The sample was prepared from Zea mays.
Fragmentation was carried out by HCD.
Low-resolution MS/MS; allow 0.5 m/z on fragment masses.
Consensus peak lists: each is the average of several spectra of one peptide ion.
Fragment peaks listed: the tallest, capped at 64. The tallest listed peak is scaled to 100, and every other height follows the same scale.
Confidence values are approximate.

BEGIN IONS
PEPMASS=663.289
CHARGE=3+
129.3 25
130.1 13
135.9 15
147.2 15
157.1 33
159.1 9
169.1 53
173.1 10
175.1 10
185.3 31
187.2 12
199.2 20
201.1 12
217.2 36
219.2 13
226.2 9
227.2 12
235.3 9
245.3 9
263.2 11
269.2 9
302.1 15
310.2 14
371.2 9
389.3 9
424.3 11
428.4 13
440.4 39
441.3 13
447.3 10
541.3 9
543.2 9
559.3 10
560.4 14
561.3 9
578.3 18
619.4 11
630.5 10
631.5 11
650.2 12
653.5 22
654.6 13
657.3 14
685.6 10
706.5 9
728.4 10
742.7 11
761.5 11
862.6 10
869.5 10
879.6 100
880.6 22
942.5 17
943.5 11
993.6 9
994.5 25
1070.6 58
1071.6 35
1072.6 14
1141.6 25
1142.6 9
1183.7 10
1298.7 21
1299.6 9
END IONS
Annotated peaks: 147.2 = y1 +K, 310.2 = y2 +Y, 441.3 = y3 +M, 578.3 = y4 +H, 371.2 = y5++ +Y, 942.5 = y7 +NS, 1070.6 = y9 +GA, 1183.7 = y10 +I, 1298.7 = y11 +D, 650.2 = y11++, 685.6 = y12++ +A, 742.7 = y13++ +N(deam), 245.3 = b2 +IM, 619.4 = b6, 424.3 = y3-NH3, 560.4 = y4-H2O, 227.2 = b2-H2O, 217.2 = a2, 657.3 = prec-H2O+++, 943.5 = y7 M+1, 1071.6 = y9 M+1, 1299.6 = y11 M+1
Suggested sequence: IMDGSN(deam)ADIGANSYHMYK, probability 90% or IMDGSNADIGAN(deam)SYHMYK, probability 5%
The doubt is over which residue is modified.
Mods: deamidation on N6 | Chemical formula: C84H126N22O30S2 | Calculated monoisotopic mass: 1986.8452 Da | Matched intensity: 34% | Protein's organism: Zea mays | Order taken from the database: I1-M2, D3-S5, G10-A11, N12-S13